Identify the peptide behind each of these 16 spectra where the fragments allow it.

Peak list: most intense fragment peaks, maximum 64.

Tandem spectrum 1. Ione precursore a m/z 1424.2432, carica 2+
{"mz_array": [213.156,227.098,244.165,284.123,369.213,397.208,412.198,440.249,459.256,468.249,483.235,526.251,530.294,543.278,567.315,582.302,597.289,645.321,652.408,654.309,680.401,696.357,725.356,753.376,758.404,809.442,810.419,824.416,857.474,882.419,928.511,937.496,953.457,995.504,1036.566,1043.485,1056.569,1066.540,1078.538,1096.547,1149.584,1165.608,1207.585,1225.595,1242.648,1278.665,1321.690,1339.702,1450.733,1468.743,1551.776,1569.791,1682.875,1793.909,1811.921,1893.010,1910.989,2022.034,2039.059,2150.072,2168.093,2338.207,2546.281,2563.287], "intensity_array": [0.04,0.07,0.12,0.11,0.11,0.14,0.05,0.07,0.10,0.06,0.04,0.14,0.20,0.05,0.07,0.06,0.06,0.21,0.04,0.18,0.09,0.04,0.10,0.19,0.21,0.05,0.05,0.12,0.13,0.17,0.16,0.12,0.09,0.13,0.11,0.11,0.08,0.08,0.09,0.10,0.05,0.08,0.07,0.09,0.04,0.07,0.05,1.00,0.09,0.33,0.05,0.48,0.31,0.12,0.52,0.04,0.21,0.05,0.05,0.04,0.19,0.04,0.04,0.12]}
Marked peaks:
mz,ion
1096.547,y9-H2O+
1278.665,b13+
1551.776,y14-H2O+
1569.791,y14+
1682.875,y15+
2546.281,y24-NH3+
2563.287,y24+
First choice: AGRNLVGPEAEALDLGAVFRALADEHR
Confidence: low, 60%
Could also be: none in contention

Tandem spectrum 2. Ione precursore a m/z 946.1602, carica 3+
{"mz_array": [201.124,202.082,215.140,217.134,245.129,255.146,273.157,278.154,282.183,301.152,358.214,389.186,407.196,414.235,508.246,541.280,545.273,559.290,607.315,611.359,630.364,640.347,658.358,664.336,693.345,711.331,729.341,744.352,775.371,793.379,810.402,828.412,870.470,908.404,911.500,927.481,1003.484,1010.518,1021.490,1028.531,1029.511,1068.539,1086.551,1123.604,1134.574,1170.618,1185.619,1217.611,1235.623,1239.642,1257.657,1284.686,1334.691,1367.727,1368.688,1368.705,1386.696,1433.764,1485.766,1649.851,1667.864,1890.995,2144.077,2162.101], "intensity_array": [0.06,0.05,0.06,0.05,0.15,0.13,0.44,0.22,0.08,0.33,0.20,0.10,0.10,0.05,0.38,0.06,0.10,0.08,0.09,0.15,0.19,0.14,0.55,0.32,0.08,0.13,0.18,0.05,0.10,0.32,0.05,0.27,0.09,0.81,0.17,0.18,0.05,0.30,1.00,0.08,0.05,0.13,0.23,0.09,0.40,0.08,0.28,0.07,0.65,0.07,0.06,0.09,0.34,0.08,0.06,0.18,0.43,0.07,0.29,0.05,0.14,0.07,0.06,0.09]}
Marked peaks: none
First choice: unknown

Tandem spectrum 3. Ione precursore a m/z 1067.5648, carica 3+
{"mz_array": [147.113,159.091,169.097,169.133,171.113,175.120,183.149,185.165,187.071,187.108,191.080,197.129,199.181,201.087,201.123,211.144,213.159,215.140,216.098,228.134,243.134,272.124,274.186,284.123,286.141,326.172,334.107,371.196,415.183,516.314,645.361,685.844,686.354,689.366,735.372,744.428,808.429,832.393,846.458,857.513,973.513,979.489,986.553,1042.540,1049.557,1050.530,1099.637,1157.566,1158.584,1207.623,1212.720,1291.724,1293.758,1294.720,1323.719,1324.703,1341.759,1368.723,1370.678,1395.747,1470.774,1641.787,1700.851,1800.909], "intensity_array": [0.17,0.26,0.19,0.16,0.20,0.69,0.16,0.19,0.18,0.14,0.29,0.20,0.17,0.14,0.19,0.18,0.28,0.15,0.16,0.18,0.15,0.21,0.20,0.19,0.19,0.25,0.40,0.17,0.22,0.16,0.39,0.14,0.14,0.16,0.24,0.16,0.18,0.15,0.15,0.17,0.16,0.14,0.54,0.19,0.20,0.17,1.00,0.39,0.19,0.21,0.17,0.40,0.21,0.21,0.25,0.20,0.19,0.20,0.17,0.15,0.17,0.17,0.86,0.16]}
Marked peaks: none
First choice: unidentified

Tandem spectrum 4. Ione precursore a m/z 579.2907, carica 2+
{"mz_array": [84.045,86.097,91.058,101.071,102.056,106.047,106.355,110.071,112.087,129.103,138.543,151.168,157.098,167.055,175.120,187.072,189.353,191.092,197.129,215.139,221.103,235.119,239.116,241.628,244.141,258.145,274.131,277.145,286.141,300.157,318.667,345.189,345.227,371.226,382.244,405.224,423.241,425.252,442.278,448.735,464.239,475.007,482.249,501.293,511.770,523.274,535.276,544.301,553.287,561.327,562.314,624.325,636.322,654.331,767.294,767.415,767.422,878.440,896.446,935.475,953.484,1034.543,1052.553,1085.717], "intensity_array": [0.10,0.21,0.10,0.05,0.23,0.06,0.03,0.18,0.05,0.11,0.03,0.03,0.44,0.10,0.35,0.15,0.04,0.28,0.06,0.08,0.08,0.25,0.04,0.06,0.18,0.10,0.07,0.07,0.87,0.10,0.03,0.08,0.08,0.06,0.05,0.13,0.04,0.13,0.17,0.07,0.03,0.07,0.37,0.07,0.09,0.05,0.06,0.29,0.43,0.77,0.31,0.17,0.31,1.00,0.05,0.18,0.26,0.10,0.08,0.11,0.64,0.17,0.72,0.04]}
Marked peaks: none
First choice: no reliable match

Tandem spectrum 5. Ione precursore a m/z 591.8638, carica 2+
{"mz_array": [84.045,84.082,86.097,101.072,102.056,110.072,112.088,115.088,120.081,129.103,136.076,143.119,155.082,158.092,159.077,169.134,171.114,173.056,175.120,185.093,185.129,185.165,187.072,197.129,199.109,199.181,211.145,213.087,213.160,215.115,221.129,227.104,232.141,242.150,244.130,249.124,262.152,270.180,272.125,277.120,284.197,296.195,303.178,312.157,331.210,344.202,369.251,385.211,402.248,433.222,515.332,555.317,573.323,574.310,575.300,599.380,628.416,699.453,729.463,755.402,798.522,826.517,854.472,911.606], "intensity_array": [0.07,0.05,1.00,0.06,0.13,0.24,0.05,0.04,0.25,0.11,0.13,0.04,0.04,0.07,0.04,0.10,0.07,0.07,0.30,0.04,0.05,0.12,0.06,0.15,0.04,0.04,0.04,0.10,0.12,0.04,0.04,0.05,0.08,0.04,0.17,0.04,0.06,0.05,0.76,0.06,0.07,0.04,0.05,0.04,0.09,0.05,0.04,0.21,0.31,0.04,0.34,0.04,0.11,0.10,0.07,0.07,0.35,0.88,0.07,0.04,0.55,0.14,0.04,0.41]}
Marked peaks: none
First choice: unknown

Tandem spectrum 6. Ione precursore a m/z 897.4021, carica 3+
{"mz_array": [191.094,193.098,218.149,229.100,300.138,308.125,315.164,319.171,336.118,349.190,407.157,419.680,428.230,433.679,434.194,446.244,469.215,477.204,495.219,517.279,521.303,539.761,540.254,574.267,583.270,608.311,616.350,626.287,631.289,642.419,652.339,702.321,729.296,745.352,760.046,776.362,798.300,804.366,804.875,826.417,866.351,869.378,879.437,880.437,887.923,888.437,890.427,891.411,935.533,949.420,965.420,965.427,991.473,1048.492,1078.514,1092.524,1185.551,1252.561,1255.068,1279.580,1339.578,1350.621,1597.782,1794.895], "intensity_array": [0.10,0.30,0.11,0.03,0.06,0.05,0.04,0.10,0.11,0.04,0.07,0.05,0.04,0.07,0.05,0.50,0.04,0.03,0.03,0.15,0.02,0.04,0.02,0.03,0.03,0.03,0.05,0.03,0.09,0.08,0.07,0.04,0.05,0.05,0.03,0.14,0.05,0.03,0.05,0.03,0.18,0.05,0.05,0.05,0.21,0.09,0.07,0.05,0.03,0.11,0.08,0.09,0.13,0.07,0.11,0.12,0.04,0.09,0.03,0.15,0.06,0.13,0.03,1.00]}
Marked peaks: none
First choice: no reliable match

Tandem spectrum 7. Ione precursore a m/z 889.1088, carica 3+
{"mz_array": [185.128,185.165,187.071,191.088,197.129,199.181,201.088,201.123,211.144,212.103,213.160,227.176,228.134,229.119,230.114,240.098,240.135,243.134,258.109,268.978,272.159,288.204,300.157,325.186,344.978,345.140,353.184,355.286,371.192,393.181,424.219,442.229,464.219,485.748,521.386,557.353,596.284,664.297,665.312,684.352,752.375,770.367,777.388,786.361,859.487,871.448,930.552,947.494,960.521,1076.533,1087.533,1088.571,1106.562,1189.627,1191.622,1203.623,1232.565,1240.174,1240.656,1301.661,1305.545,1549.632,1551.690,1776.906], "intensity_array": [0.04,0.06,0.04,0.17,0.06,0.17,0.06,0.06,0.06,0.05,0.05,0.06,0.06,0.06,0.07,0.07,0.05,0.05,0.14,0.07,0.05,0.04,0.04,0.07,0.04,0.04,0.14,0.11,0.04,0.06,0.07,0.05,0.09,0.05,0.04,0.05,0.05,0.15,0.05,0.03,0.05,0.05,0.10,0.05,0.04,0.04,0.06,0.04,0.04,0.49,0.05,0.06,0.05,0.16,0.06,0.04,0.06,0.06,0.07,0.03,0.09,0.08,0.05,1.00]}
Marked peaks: none
First choice: unknown

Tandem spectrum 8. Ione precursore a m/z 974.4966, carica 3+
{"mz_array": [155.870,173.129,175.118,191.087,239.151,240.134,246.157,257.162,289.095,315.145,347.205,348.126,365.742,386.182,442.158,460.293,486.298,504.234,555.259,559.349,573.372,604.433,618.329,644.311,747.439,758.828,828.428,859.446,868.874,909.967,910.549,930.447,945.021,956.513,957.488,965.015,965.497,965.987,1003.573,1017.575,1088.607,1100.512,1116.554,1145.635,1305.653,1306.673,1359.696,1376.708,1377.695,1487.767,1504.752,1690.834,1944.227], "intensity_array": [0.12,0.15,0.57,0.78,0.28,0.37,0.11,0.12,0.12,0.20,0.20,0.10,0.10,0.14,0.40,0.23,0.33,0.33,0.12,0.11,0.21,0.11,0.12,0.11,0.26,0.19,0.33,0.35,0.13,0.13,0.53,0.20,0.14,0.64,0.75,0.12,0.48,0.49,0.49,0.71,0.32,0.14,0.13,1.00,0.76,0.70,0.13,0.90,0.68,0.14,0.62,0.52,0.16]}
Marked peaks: none
First choice: not identified

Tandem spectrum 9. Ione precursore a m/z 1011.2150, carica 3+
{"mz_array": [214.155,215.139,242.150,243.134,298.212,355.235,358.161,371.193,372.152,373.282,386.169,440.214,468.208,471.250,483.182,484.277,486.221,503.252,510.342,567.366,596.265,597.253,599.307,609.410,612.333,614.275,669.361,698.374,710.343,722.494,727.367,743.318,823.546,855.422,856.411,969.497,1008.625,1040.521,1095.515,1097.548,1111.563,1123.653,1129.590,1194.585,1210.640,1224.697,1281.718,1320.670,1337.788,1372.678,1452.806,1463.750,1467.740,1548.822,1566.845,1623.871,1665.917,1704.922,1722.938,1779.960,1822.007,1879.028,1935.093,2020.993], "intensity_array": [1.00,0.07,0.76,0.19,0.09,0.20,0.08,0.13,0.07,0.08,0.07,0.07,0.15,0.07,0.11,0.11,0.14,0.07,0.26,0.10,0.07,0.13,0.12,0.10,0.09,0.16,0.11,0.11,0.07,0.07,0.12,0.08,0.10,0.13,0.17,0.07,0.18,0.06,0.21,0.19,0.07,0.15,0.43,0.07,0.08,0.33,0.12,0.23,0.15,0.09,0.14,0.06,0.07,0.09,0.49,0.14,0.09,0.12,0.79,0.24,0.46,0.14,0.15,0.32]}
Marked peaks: none
First choice: unknown

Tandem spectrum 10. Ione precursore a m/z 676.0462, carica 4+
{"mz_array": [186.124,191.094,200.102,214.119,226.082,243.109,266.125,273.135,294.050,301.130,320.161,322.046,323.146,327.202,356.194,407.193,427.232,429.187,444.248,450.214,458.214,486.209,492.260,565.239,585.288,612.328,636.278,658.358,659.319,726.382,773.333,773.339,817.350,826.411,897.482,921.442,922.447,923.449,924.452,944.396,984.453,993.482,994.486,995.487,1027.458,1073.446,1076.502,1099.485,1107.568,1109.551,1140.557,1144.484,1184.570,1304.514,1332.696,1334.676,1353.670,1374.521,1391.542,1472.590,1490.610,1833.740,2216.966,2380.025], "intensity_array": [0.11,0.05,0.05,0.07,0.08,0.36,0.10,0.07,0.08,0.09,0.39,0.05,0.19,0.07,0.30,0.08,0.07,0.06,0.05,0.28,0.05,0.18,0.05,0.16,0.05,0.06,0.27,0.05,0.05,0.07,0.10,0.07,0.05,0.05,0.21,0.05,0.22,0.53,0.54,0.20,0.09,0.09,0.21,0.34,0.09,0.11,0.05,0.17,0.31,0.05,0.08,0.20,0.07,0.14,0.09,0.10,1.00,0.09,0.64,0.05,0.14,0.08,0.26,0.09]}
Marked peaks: none
First choice: none found

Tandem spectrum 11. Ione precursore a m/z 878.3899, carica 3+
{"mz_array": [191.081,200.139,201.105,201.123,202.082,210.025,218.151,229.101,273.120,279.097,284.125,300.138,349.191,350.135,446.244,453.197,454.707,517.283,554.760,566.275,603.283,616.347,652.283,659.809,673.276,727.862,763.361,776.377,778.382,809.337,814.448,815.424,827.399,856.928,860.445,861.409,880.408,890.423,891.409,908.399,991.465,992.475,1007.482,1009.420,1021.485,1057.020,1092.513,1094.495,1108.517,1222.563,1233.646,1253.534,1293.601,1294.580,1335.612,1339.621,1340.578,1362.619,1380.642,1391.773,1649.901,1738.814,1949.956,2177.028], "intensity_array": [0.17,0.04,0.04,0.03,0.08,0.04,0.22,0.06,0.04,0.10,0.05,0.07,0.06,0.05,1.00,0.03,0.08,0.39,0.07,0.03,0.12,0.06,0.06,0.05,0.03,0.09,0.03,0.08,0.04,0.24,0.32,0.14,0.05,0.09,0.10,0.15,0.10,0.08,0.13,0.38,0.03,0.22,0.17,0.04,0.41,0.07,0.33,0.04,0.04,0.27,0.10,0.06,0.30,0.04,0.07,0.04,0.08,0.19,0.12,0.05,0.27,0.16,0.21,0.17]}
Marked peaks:
mz,ion
200.139,y2-H2O+
201.105,PM-CO internal
201.123,y2-NH3+
202.082,SN internal
218.151,y2+
229.101,PM internal
273.120,SNA internal
279.097,b2+
300.138,APM internal
349.191,y3+
350.135,b3+
446.244,y4+
454.707,b8++
517.283,y5+
554.760,b10++
616.347,y6+
776.377,y7+
809.337,b7+
880.408,a8+
890.423,y8+
908.399,b8+
991.465,y9+
992.475,y9+ 13C
1021.485,b9+
1092.513,y10+
1108.517,b10+
1222.563,b11+
1293.601,b12+
1362.619,b13-H2O+
1380.642,b13+
First choice: YDAANHHVISNASC[+57.0215]TTNC[+57.0215]VAPMAK via the M+1 peak
Confidence: high, 90%
Could also be: none in contention

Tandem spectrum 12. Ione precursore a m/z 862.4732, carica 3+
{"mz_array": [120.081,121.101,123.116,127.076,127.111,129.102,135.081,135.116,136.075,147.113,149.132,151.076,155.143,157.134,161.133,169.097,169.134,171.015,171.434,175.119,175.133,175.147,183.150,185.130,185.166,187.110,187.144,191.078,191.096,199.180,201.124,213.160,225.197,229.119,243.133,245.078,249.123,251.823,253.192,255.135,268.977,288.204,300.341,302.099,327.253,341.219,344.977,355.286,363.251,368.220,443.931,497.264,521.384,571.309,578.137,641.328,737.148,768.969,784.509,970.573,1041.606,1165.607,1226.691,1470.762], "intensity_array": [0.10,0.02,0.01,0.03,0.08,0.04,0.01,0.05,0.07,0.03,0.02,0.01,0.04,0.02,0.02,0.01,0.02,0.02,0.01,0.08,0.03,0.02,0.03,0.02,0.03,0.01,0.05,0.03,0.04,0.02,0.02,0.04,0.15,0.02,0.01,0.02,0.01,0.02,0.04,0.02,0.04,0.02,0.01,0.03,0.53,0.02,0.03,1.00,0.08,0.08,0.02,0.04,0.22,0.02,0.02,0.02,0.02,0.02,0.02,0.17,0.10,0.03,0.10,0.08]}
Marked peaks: none
First choice: not identified

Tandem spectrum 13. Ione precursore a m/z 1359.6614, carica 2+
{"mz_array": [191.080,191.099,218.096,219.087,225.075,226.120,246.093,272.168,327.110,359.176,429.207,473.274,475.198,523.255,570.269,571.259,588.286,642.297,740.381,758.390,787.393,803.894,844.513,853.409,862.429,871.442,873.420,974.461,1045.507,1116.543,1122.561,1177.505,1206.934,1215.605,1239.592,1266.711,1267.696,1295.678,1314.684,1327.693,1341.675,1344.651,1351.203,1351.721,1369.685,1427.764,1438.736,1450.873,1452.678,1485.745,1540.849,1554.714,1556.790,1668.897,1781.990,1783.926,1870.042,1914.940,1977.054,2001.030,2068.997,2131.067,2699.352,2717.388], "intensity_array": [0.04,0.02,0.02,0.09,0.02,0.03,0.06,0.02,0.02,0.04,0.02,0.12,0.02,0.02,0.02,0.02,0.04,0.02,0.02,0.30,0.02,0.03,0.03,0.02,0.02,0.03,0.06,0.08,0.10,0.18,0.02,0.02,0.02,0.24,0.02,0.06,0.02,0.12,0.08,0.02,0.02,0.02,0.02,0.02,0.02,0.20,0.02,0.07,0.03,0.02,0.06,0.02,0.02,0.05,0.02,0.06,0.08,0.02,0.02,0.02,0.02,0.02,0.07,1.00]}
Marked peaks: none
First choice: not identified

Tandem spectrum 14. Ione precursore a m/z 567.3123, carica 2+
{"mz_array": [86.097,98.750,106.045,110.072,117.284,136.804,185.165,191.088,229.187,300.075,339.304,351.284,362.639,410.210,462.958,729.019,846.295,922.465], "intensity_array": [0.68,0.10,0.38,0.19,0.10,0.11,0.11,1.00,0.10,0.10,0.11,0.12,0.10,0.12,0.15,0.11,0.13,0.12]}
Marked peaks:
mz,ion
410.210,b5+
First choice: GPGTPPAARPGR
Confidence: low, 45%
Could also be: none in contention

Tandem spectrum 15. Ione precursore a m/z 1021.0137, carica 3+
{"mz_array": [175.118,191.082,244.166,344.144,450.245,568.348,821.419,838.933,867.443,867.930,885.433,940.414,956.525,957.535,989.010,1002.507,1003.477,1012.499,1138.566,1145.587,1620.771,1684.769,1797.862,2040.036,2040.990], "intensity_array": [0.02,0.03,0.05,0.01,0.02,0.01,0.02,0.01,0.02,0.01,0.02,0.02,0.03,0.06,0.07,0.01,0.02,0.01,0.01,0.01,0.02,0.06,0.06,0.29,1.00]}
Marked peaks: none
First choice: none found

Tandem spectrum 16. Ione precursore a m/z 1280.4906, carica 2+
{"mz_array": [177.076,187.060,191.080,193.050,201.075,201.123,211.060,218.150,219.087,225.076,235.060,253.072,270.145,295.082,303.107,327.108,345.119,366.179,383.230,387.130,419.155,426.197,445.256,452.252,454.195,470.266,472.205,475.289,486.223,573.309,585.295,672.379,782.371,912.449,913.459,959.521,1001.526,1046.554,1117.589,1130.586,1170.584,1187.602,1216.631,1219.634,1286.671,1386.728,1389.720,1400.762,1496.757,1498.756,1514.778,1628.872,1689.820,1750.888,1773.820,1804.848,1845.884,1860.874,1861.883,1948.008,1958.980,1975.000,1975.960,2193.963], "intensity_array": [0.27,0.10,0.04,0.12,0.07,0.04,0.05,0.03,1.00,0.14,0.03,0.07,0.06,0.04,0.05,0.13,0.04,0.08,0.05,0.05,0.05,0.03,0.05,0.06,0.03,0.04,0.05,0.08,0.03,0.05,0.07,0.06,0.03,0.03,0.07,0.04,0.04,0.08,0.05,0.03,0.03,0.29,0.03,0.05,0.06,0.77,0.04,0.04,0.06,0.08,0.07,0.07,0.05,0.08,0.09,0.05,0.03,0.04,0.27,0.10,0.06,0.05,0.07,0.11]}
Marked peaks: none
First choice: unassigned

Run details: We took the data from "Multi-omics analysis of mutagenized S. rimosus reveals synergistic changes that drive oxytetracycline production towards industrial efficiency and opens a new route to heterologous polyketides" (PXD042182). The sample analysed here came from Streptomyces rimosus subsp. rimosus. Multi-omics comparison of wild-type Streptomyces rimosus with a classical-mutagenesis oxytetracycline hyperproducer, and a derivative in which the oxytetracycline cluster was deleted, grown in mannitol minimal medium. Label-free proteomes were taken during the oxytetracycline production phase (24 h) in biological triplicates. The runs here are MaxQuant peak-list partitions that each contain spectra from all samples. Peptides were produced with trypsin as the protease. Spectrometer: Q Exactive HF. Where isotope peaks gave a fragment's charge, it was converted to its singly charged m/z.